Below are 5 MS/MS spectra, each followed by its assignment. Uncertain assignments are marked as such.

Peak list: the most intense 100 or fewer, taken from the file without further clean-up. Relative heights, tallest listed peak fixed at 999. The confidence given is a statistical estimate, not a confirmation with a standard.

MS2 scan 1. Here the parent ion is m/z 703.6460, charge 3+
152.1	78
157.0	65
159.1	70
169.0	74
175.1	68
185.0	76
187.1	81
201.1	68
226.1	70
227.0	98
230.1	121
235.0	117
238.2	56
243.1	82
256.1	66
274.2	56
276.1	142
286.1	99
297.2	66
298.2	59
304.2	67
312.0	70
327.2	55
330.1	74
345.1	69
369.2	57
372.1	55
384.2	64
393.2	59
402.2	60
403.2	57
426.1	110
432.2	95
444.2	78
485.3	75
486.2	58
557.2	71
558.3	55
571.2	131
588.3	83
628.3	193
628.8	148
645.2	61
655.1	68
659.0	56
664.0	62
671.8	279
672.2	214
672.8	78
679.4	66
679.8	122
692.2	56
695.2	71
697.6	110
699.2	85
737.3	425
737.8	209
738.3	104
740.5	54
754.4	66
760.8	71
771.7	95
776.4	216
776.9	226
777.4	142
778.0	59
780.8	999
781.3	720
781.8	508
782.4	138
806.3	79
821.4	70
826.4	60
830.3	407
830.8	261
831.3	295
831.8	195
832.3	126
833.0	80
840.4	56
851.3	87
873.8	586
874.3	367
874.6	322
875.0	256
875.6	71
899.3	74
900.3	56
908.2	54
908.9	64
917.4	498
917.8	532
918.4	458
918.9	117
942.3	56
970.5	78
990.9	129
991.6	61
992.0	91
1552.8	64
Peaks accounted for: 175.1 (y1), 754.4 (y8), 571.2 (y12++), 628.3 (y14++), 671.8 (y15++), 737.3 (y16++), 780.8 (y17++), 830.3 (y18++), 873.8 (y19++), 917.8 (y20++), 990.9 (y21++), 276.1 (b3), 157.0 (y1-H2O), 840.4 (y9-NH3), 345.1 (b4-H2O), 432.2 (b5-H2O), 697.6 (precursor-H2O+++)
Possible peptides: {"GAFSSVSMSGGAGRCSSGGFGSR": 0.99}

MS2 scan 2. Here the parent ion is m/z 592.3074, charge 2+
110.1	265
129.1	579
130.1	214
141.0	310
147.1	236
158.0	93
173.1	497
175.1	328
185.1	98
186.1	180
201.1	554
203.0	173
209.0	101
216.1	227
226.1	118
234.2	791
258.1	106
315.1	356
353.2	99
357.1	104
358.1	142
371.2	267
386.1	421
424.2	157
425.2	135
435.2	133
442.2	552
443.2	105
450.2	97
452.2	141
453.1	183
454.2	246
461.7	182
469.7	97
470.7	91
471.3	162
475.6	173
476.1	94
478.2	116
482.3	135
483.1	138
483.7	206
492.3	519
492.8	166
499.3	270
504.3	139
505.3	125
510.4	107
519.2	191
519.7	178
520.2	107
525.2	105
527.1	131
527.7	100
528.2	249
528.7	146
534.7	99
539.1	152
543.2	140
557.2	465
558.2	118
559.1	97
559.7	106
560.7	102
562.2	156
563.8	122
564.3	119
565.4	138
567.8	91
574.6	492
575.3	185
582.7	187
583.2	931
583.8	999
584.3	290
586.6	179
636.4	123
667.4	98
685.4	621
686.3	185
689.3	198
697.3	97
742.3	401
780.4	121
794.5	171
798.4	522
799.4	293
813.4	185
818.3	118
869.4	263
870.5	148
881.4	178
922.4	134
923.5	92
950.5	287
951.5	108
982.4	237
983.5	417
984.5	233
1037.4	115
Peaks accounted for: 147.1 (y1), 234.2 (y2), 371.2 (y3), 442.2 (y4), 557.2 (y5), 685.4 (y6), 798.4 (y7), 869.4 (y8), 983.5 (y9), 492.3 (y9++), 201.1 (b2), 315.1 (b3), 386.1 (b4), 499.3 (b5), 742.3 (b7), 813.4 (b8), 950.5 (b9), 1037.4 (b10), 129.1 (y1-H2O), 216.1 (y2-H2O), 353.2 (y3-H2O), 424.2 (y4-H2O), 667.4 (y6-H2O), 780.4 (y7-H2O), 173.1 (a2), 358.1 (a4), 583.8 (precursor-H2O++), 110.1 (immonium H), 443.2 (y4 isotope), 558.2 (y5 isotope), 686.3 (y6 isotope), 799.4 (y7 isotope), 870.5 (y8 isotope), 951.5 (b9 isotope), 984.5 (y9 isotope)
Possible peptides: {"GE(me)NALKDAHSK": 0.90}

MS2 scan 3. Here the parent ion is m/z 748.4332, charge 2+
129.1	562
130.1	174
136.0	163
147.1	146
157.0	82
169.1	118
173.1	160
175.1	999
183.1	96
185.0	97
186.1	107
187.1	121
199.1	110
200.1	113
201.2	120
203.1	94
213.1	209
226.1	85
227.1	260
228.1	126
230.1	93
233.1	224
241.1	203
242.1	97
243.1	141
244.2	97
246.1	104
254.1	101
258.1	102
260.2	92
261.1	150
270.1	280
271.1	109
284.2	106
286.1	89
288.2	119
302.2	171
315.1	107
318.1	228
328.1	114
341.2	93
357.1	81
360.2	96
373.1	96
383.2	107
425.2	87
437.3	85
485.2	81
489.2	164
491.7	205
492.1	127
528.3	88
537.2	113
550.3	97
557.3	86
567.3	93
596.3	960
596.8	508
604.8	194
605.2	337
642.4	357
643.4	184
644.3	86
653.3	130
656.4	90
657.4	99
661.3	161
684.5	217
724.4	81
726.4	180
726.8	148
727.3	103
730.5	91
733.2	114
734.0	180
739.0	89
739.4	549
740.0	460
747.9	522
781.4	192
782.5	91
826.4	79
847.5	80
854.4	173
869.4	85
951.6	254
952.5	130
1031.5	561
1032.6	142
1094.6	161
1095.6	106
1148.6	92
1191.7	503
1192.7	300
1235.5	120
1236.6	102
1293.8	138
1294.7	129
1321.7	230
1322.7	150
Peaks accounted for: 175.1 (y1), 642.4 (y6), 528.3 (b5), 854.4 (b8), 781.4 (y7-NH3), 1094.6 (y10-NH3), 157.0 (b2-H2O), 270.1 (b3-H2O), 567.3 (b6-H2O), 147.1 (a2), 260.2 (a3), 357.1 (a4), 557.3 (a6), 826.4 (a8), 288.2 (b3 or y2), 605.2 (y11++ or b12++), 951.6 (b9 or y9-NH3), 1191.7 (y11-NH3 or b12-NH3), 1321.7 (b13 or y12), 739.4 (precursor-H2O++), 643.4 (y6 isotope), 782.5 (y7-NH3 isotope), 1095.6 (y10-NH3 isotope)
Possible peptides: {"SSLPE(me)GIRPGTVLR": 0.60, "SSLPEGIR(me)PGTVLR": 0.15}
The fragments leave the site open.

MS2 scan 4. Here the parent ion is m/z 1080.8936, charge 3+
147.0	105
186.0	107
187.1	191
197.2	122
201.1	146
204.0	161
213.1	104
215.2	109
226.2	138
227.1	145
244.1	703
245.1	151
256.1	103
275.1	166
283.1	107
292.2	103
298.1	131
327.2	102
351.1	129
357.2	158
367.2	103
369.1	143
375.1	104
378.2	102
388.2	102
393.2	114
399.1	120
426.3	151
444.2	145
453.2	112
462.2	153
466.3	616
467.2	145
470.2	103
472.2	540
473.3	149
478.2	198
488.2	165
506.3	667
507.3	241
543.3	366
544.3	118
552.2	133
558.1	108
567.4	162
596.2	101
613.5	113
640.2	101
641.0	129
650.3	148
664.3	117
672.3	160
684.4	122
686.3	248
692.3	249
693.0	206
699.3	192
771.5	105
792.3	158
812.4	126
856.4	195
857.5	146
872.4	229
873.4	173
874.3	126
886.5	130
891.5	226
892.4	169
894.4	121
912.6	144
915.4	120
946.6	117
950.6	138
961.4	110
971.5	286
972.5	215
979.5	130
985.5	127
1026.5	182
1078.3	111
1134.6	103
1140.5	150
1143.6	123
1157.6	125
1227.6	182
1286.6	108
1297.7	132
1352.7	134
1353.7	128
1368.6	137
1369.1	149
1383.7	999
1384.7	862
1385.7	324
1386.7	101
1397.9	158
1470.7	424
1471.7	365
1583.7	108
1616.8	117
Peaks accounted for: 147.0 (y1), 244.1 (y2), 375.1 (y3), 472.2 (y4), 543.3 (y5), 672.3 (y6), 771.5 (y7), 872.4 (y8), 985.5 (y9), 1143.6 (y11), 1286.6 (y12), 1383.7 (y13), 692.3 (y13++), 1470.7 (y14), 1583.7 (y15), 792.3 (y15++), 292.2 (b2), 393.2 (b3), 197.2 (b3++), 506.3 (b4), 856.4 (b8), 971.5 (b9), 1297.7 (b12), 886.5 (b17++), 227.1 (y2-NH3), 357.2 (y3-H2O), 275.1 (b2-NH3), 488.2 (b4-H2O), 478.2 (a4), 1368.6 (y27++ or a13), 473.3 (y4 isotope), 507.3 (b4 isotope), 544.3 (y5 isotope), 1384.7 (y13 isotope), 1471.7 (y14 isotope)
Possible peptides: {"KYTLPPGVDPTQVSSSLSPE(me)GTLTVEAPMPK": 0.85}

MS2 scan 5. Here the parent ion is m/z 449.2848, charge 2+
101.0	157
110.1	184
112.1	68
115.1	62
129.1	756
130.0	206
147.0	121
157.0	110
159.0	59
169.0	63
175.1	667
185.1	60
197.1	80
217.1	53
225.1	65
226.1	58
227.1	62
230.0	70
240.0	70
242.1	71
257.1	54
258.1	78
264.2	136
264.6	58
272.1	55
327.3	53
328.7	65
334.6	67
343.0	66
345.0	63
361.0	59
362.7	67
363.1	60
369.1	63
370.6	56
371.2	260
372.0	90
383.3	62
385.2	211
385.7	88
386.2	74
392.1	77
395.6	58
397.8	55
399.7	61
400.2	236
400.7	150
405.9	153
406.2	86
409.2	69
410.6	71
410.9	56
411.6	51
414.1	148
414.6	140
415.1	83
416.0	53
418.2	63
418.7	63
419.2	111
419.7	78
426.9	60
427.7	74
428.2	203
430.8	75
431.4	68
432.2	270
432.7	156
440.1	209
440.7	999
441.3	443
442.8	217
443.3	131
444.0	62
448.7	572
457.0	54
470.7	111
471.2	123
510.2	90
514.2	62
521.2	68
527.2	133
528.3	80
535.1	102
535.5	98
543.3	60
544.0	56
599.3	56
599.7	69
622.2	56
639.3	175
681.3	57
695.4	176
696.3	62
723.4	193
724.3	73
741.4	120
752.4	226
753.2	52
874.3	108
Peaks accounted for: 175.1 (y1), 385.2 (y6++), 242.1 (b2), 723.4 (b6), 157.0 (y1-H2O), 257.1 (y2-NH3), 639.3 (y5-NH3), 752.4 (y6-NH3), 225.1 (b2-NH3), 101.0 (a1), 264.2 (y4++ or b4++), 371.2 (y3 or b3), 510.2 (b4-NH3 or y4-NH3), 527.2 (y4 or b4), 440.1 (precursor-H2O++), 441.3 (precursor-NH3++), 724.3 (b6 isotope)
Possible peptides: {"KLERPVR": 0.95}

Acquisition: Source species: Homo sapiens. Digestion of the proteins employed trypsin. Fragment masses are of low resolution, good to about 0.5 m/z.